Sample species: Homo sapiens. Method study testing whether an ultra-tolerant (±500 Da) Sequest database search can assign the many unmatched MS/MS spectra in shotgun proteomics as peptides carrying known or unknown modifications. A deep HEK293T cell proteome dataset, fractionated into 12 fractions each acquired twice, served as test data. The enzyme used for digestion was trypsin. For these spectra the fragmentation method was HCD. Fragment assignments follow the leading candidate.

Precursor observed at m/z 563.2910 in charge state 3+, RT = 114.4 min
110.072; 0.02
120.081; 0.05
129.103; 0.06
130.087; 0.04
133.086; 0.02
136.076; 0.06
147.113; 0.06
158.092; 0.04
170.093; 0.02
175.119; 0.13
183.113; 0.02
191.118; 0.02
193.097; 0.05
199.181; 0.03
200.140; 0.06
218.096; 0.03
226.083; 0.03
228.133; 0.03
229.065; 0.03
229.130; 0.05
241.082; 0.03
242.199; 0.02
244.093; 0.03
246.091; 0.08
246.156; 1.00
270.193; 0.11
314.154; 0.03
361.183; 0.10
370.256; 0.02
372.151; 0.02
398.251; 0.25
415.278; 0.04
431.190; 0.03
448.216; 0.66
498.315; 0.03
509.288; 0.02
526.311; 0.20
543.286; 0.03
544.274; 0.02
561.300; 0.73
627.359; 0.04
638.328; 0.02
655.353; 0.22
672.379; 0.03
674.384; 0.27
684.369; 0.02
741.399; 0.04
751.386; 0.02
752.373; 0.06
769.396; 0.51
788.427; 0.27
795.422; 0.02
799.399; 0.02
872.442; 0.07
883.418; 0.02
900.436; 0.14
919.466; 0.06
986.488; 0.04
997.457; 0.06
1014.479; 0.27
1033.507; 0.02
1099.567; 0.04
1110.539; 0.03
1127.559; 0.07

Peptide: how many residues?
The peptide is 14 residues long.

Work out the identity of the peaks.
{"175.12": "y1 +R", "246.16": "y2 +A", "361.18": "y3 +D", "448.22": "y4 +S", "561.30": "y5 +L", "674.38": "y6 +L", "788.43": "y7 +N", "919.47": "y8 +M", "1033.51": "y9 +N", "270.19": "b2 +RL", "398.25": "b3 +Q", "526.31": "b4 +Q", "655.35": "b5 +E", "769.40": "b6 +N", "900.44": "b7 +M", "1014.48": "b8 +N", "1127.56": "b9 +L", "158.09": "y1-NH3", "229.13": "y2-NH3", "431.19": "y4-NH3", "543.29": "y5-H2O", "544.27": "y5-NH3", "191.12": "b3-NH3^2+", "509.29": "b4-NH3", "638.33": "b5-NH3", "751.39": "b6-H2O", "752.37": "b6-NH3", "883.42": "b7-NH3", "997.46": "b8-NH3", "1110.54": "b9-NH3", "242.20": "a2", "370.26": "a3", "498.32": "a4", "627.36": "a5", "741.40": "a6", "872.44": "a7", "986.49": "a8", "1099.57": "a9", "200.14": "int. NL-CO", "218.10": "int. NM-CO", "226.08": "int. EN-H2O", "228.13": "int. NL", "244.09": "int. EN", "246.09": "int. NM", "372.15": "int. QEN"}

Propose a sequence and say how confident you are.
1. RLQQENMNLLSDAR	confident

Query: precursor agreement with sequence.
Calculation gives m/z 563.2897, hence an error of +2.4 ppm.